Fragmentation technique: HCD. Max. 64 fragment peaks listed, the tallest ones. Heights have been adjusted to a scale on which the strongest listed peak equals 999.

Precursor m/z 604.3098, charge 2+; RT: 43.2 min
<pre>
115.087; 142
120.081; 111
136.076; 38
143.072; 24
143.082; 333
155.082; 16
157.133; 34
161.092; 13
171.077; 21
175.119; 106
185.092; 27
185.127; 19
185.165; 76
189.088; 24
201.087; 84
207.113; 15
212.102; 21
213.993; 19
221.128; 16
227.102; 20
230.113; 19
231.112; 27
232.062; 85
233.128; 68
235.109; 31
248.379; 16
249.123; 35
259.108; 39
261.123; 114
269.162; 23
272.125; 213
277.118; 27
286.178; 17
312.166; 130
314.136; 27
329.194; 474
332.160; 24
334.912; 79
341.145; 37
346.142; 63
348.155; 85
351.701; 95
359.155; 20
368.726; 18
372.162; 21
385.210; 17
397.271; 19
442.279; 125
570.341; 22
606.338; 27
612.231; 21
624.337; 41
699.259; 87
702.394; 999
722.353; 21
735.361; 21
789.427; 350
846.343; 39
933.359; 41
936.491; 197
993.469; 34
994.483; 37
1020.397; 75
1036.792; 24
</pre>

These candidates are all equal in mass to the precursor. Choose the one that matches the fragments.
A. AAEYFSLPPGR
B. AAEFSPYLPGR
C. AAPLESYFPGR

(B)
b and y ions that find a matching peak: 5 for A, 9 for B and 3 for C.

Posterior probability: 99%
Fragment matches:
115.087 a2
120.081 imm. F
136.076 imm. Y
143.082 b2
155.082 internal PG
175.119 y1
185.092 internal SP
201.087 internal AE
207.113 internal FS-CO
233.128 internal PY-CO
235.109 internal FS
249.123 internal EF-CO
259.108 internal EF-H2O
261.123 internal PY
272.125 b3
277.118 internal EF
312.166 y3-NH3
329.194 y3
332.160 internal FSP
348.155 internal AEF
351.701 y6^2
442.279 y4
702.394 y6
789.427 y7
936.491 y8